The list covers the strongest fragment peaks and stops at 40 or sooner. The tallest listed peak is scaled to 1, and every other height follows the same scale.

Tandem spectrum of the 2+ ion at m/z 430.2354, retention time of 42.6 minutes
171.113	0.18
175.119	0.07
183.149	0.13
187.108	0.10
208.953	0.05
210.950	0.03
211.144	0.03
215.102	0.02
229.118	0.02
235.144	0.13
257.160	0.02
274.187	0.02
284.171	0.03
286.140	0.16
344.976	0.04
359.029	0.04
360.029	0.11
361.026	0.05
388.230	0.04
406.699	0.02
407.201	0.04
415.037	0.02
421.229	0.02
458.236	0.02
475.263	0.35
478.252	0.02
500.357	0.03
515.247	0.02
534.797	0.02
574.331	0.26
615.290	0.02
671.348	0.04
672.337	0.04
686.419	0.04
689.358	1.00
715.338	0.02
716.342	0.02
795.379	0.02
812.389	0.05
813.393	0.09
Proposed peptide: GIDVSNVR - confident, 99%
Mass error: +0.4 ppm
Intensity explained: 69%
Bonds covered: 6 of 7
Fragment annotation:
171.113	0.18 = b2
175.119	0.07 = y1
183.149	0.13 = none
187.108	0.10 = int VS
208.953	0.05 = none
210.950	0.03 = none
211.144	0.03 = none
215.102	0.02 = int DV
229.118	0.02 = int ID
235.144	0.13 = none
257.160	0.02 = y2-NH3
274.187	0.02 = y2
284.171	0.03 = none
286.140	0.16 = b3
344.976	0.04 = none
359.029	0.04 = none
360.029	0.11 = none
361.026	0.05 = none
388.230	0.04 = y3
406.699	0.02 = none
407.201	0.04 = none
415.037	0.02 = none
421.229	0.02 = prec-H2O^2
458.236	0.02 = y4-NH3
475.263	0.35 = y4
478.252	0.02 = none
500.357	0.03 = none
515.247	0.02 = none
534.797	0.02 = none
574.331	0.26 = y5
615.290	0.02 = none
671.348	0.04 = y6-H2O
672.337	0.04 = y6-NH3
686.419	0.04 = none
689.358	1.00 = y6
715.338	0.02 = none
716.342	0.02 = none
795.379	0.02 = none
812.389	0.05 = none
813.393	0.09 = none

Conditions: The sample material stems from Aquifex aeolicus. Protease: trypsin. Fragmentation by HCD; spectra measured on Q Exactive.